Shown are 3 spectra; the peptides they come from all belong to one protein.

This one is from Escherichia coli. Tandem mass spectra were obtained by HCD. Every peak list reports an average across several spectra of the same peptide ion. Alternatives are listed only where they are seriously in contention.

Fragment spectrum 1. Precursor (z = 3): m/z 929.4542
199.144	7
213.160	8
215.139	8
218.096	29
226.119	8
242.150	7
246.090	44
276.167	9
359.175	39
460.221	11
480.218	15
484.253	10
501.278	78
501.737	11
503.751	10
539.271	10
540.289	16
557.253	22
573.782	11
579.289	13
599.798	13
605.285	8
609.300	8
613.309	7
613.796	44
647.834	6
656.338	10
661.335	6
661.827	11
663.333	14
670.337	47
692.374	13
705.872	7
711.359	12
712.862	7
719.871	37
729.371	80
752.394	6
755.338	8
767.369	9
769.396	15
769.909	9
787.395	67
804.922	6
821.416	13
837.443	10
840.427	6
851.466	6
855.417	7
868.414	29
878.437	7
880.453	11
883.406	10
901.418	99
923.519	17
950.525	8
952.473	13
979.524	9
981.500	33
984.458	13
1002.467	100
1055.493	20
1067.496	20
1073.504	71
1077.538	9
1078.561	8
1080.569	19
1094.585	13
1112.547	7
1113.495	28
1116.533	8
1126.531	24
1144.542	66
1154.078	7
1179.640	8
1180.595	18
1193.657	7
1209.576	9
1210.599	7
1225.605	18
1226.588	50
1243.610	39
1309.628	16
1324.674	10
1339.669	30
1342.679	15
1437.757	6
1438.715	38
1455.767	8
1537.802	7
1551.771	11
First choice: AAAHEVIEGQASALEELDDEYLKER
Match confidence: very high
Assignments: y6+ = 837.443 | y7+ = 952.473 | y8+ = 1067.496 | y9+ = 1180.595 | y10+ = 1309.628 | y12+ = 1551.771 | y14++ = 855.417 | y20++ = 1154.078 | b5+ = 480.218 | b6+ = 579.289 | b7+ = 692.374 | b8+ = 821.416 | b9+ = 878.437 | b10++ = 503.751 | b11+ = 1077.538 | b11++ = 539.271 | y12-H2O++ = 767.369 | y21-H2O++ = 1209.576 | b12-H2O++ = 573.782 | b13-H2O++ = 609.300

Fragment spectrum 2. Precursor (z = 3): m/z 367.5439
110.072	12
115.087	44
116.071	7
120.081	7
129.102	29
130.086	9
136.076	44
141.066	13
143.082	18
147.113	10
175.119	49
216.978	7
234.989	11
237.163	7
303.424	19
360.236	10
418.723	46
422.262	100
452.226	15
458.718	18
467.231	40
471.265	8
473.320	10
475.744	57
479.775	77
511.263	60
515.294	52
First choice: AADVRDIGKR
Match confidence: very high
Assignments: y1+ = 175.119 | y3+ = 360.236 | y4+ = 473.320 | y4++ = 237.163 | y7++ = 422.262 | y8++ = 479.775 | y9++ = 515.294 | b2+ = 143.082 | y8-NH3++ = 471.265 | a2+ = 115.087

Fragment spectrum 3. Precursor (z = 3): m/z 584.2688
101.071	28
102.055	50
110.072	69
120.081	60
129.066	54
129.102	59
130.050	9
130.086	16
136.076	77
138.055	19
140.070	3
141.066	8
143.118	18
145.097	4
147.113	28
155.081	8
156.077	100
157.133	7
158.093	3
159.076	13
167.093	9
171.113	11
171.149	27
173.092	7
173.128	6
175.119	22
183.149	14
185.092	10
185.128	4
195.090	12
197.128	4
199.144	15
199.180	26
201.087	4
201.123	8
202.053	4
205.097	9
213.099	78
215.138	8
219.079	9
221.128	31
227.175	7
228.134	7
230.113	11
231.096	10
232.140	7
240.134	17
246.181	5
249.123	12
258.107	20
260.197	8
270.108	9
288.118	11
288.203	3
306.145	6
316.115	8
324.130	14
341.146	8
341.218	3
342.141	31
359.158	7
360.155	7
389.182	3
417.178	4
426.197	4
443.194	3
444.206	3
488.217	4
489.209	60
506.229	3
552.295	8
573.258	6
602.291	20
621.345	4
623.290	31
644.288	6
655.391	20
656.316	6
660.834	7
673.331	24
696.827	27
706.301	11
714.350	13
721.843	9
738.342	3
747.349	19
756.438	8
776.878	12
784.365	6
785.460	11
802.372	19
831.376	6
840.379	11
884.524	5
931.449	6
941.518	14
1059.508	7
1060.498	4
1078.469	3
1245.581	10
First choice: AGETFGEEKEAIFEGH
Match confidence: very high
Assignments: y1+ = 156.077 | y2+ = 213.099 | y3+ = 342.141 | y4+ = 489.209 | y5+ = 602.291 | y6+ = 673.331 | y7+ = 802.372 | y9+ = 1059.508 | y11+ = 1245.581 | y11++ = 623.290 | y12++ = 696.827 | y13++ = 747.349 | y15++ = 840.379 | b2+ = 129.066 | b3+ = 258.107 | b4+ = 359.158 | b5+ = 506.229 | b10+ = 1078.469 | y2-H2O+ = 195.090 | y3-H2O+ = 324.130 | y7-H2O+ = 784.365 | y13-H2O++ = 738.342 | y15-H2O++ = 831.376 | b4-H2O+ = 341.146 | b5-H2O+ = 488.217 | a2+ = 101.071 | a3+ = 230.113 | internal AI-CO = 157.133 | internal EA-CO = 173.092 | internal AI = 185.128 | internal EA = 201.087 | internal FG = 205.097 | internal TF-CO = 221.128 | internal ET = 231.096 | internal TF = 249.123 | internal GET-H2O = 270.108 | internal GET = 288.118 | internal TFG = 306.145 | internal GEE = 316.115 | internal GEEK = 444.206 | E immonium = 102.055 | H immonium = 110.072 | F immonium = 120.081 | y9+ isotope = 1060.498

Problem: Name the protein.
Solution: Phosphoenolpyruvate-protein phosphotransferase (ptsI, P08839).

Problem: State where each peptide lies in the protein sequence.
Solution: AGETFGEEKEAIFEGH (61-76), AAAHEVIEGQASALEELDDEYLKER (102-126), AADVRDIGKR (127-136).

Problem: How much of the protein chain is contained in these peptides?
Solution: They cover 9% of the protein, 51 of its 575 residues.